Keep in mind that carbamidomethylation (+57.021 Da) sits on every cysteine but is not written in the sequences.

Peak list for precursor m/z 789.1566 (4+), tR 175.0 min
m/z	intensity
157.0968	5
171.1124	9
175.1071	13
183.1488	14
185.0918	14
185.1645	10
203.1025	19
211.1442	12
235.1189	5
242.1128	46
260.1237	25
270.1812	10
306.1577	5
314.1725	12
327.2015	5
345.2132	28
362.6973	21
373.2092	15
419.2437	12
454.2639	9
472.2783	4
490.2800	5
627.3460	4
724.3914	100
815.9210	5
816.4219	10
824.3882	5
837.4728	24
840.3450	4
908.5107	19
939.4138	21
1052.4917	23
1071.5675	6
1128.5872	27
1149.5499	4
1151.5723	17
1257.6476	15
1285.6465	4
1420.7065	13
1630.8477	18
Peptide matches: {"TTGIVLDSGDGVSHTVPIYEGFALPHAIMR": "probable, 90%"}
Modifications: none | Elemental formula: C141H221N37O43S | Precursor mass error: +0.3 ppm | Share of listed intensity explained: 70% | Bonds covered: 11 of 29 | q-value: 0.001
Peak annotations: y(2) 306.1577 | y(3) 419.2437 | y(4) 490.2800 | y(5) 627.3460 | y(5)++ 314.1725 | y(6) 724.3914 | y(6)++ 362.6973 | y(7) 837.4728 | y(8) 908.5107 | b(2) 203.1025 | b(3) 260.1237 | b(4) 373.2092 | b(5) 472.2783 | b(2)-H2O 185.0918 | b(3)-H2O 242.1128 | b(5)-H2O 454.2639 | a(2) 175.1071 | a(4) 345.2132 | internal-GV 157.0968 | internal-GI 171.1124 | internal-PI-CO 183.1488 | internal-PI 211.1442 | internal-PH 235.1189 | internal-GIV 270.1812

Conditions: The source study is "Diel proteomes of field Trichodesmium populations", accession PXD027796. Peptides were generated by digestion with trypsin. Measurements were performed with Q Exactive HF as the instrument.